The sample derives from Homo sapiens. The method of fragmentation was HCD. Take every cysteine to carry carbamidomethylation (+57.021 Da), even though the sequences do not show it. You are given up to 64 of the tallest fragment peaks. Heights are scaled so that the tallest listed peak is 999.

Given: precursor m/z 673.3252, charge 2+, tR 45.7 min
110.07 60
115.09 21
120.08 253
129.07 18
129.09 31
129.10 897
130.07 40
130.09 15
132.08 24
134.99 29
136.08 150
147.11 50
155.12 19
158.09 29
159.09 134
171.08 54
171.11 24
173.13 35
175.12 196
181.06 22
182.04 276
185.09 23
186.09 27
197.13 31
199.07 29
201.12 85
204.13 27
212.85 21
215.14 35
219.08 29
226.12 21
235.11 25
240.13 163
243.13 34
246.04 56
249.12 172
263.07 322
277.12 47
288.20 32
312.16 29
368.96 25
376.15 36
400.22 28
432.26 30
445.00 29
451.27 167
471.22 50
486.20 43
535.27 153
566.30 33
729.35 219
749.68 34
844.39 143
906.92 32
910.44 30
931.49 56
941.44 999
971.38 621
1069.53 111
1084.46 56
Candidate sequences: {"FEKPDYDYLR": "very strong"}
Modifications: none | Explained intensity: 43% | Backbone bonds with an ion: 8 of 9 | Stretches of unproven order: F1-E2
Annotated peaks:
175.12 y1
288.20 y2
451.27 y3
566.30 y4
729.35 y5
844.39 y6
941.44 y7
471.22 y7++
1069.53 y8
535.27 y8++
277.12 b2
158.09 y1-NH3
249.12 a2
376.15 int PDY
120.08 imm F
136.08 imm Y